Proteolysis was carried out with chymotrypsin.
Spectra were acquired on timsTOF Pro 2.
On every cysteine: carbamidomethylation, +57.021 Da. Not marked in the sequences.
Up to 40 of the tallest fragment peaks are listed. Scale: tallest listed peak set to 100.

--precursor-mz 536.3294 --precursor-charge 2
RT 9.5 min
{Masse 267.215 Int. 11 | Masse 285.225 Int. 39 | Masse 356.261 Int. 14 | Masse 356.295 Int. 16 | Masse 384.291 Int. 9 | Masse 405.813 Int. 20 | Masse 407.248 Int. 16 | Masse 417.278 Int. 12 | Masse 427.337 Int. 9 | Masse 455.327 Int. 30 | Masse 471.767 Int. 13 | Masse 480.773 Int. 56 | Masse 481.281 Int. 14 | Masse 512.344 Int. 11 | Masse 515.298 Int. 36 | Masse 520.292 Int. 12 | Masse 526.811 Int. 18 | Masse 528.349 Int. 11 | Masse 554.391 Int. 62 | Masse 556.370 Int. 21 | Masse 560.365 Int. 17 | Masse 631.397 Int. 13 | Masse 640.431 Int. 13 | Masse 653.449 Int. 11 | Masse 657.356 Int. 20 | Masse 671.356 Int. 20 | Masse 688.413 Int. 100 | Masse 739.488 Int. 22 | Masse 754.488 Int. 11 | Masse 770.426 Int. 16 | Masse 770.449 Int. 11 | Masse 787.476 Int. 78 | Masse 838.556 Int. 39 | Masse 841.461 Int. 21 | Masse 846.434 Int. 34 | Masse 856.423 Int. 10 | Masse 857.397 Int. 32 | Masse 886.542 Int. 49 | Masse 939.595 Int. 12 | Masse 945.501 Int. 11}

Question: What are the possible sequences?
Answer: GKVVGAKVVTN, probability 0.99

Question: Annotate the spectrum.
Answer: y5 = 560.365, y6 +A = 631.397, y7 +G = 688.413, y8 +V = 787.476, y9 +V = 886.542, b6 = 512.344, b7 +K = 640.431, b8 +V = 739.488, b9 +V = 838.556, b10 +T = 939.595, y7-NH3 = 671.356, y8-NH3 = 770.449

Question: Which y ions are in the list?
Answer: y5, y6, y7, y8 and y9.

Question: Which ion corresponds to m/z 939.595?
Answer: The peak at m/z 939.595 is the ion b10, which here means the first 10 residues (GKVVGAKVVT), charge 1+.

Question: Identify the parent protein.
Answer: Scaffold attachment factor B1 (SAFB, Q15424), residues 430 to 440 (shared; other genes: 1).

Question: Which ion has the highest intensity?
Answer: The ion y7 accounts for m/z 688.413: the last 7 residues (GAKVVTN), charge 1+.